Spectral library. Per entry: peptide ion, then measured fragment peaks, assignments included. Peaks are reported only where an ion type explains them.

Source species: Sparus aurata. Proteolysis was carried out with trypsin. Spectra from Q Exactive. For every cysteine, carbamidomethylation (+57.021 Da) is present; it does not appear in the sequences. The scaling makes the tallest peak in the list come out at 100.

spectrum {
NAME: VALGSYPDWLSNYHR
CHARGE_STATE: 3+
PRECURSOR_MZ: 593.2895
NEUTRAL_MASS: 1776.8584
136.075	100 Imm-Y
143.117	46 a2
159.091	42 Imm-W
171.112	40 b2
175.118	28 y1
258.144	17 LGS internal
297.155	9 LSN-H2O internal
312.177	8 y2
315.164	8 LSN internal
399.165	11 PDW internal
675.809	8 y10^2+
676.313	41 y5
789.396	25 y6
975.475	21 y7
1090.494	11 y8
1187.556	44 y9
}
How sure: probable